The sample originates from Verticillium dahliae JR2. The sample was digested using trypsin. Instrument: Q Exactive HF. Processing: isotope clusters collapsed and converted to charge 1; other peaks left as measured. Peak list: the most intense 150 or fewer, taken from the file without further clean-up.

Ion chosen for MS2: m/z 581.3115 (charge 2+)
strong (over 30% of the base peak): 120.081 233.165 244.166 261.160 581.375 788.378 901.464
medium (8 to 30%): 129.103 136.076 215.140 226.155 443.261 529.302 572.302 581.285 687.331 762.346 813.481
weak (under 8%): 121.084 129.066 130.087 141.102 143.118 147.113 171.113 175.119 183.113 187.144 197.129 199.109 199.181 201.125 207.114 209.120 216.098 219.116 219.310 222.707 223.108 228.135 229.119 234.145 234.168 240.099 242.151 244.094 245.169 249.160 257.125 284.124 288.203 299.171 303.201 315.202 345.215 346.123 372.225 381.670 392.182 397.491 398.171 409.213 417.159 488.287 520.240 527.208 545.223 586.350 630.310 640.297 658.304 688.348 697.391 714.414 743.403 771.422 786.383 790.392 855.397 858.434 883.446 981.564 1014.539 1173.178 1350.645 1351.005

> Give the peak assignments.
120.081 (immonium F); 121.084 (immonium F M+1); 129.066 (internal AG); 129.103 (y1-H2O); 130.087 (y1-NH3); 147.113 (y1); 187.144 (internal LT-CO); 197.129 (internal LT-H2O); 215.140 (internal LT); 226.155 (y2-H2O); 233.165 (a2); 234.168 (a2 M+1); 244.166 (y2); 245.169 (y2 M+1); 261.160 (b2); 315.202 (y3); 346.123 (internal TDE); 372.225 (y4); 417.159 (internal TDEA); 443.261 (y5); 572.302 (y6); 687.331 (y7); 788.378 (y8); 790.392 (b7); 883.446 (y9-H2O); 901.464 (y9); 1014.539 (y10)

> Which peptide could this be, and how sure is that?
FILTDEAGAPK (prob. 99%)